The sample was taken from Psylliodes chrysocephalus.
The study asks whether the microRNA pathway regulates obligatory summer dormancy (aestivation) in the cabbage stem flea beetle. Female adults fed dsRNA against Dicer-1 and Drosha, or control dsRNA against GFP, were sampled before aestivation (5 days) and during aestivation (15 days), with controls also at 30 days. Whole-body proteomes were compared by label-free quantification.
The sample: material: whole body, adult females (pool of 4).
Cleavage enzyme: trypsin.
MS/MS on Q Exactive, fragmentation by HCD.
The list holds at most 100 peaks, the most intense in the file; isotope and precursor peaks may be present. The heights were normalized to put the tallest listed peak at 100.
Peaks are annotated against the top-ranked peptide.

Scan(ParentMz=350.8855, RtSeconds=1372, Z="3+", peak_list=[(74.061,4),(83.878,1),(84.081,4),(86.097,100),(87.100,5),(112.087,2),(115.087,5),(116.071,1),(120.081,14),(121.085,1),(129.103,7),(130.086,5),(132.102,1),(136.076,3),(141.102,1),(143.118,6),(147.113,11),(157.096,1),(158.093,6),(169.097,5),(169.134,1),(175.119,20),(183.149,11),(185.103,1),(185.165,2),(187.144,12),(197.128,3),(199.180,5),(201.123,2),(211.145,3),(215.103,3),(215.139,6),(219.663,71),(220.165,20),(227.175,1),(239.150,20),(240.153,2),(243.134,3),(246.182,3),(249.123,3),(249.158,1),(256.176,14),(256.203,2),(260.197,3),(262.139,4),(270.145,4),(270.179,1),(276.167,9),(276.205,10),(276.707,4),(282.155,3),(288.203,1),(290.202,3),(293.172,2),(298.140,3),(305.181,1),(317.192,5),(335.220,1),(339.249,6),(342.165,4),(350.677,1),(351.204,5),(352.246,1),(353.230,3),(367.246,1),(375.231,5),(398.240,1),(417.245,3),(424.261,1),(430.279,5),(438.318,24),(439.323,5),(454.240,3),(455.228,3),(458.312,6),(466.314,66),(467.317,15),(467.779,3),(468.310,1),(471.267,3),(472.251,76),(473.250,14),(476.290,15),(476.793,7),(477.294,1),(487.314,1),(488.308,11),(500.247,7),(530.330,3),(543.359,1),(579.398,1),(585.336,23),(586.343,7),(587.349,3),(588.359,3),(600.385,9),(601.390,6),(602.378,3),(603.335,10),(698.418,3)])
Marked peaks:
74.061  imm(T)
86.097  imm(L/I)
87.100  imm(L/I) iso1
112.087  imm(R-NH3)
120.081  b2-NH3++
158.093  y1-NH3
175.119  y1
183.149  internal PL-CO
199.180  internal LL-CO
201.123  internal VT
211.145  internal PL
227.175  internal LL
239.150  b2-NH3
240.153  b2-NH3 iso1
256.176  b2
276.167  y2
290.202  b5++
293.172  y5++
298.140  internal N[-17.0265]VT
335.220  b3-H2O
353.230  b3
367.246  internal RPL
375.231  y3
398.240  y7++
438.318  a4
439.323  a4 iso1
454.240  y4-H2O
455.228  y4-NH3
466.314  b4
467.317  b4 iso1
467.779  y8-NH3++
472.251  y4
473.250  y4 iso1
476.290  y8++
476.793  y8++ iso1
477.294  y8++ iso2
579.398  b5
585.336  y5
586.343  y5 iso1
587.349  y5 iso2
698.418  y6
Sequence: VRPLLN[-17.0265]VTR (0.90)
Modifications: ammonia loss on N6; Intensity explained: 62%; Cleavages seen: 8 of 8; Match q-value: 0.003; Source protein: Myosin heavy chain, muscle (PSYICH_LOCUS1747, A0A9P0CBR1); Location: 833-841; Measured neutral mass: 1049.635 Da